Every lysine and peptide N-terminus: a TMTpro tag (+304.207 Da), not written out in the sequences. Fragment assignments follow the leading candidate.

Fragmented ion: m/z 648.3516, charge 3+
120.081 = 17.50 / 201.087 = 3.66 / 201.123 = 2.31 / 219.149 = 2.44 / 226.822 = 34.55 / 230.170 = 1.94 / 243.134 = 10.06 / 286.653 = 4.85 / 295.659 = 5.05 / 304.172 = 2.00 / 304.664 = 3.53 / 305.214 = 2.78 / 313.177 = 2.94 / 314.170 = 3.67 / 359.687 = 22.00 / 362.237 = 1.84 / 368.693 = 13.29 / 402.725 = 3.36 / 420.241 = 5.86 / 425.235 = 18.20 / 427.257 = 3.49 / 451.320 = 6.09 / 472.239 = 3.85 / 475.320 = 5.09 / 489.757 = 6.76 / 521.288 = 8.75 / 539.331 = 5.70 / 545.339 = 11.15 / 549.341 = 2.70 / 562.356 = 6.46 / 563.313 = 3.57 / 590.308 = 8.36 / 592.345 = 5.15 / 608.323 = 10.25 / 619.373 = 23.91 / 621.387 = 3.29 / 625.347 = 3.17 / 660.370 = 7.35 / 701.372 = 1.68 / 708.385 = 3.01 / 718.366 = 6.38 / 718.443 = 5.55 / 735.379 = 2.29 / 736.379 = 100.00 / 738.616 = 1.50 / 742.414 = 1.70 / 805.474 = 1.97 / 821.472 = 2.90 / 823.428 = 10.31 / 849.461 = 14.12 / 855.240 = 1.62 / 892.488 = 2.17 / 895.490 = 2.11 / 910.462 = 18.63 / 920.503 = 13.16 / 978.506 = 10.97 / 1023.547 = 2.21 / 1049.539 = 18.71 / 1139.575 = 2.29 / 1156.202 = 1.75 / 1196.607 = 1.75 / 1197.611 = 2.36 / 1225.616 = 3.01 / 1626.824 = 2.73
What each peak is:
* 545.339 = y5
* 660.370 = y6 +D
* 823.428 = y7 +Y
* 910.462 = y8 +S
* 1023.547 = y9 +I
* 1225.616 = y11 +SD
* 362.237 = b1 +G
* 475.320 = b2 +L
* 562.356 = b3 +S
* 619.373 = b4 +G
* 718.443 = b5 +V
* 805.474 = b6 +S
* 920.503 = b7 +D
* 305.214 = intact tag
ID: GLSGVSDISYDTVVAR
Match confidence: 99%
Chemical formula: C78[13C]7H140N20[15N]2O29
Matched intensity: 22%
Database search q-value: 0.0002

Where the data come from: Protease used: trypsin. The instrument used was Orbitrap Fusion Lumos.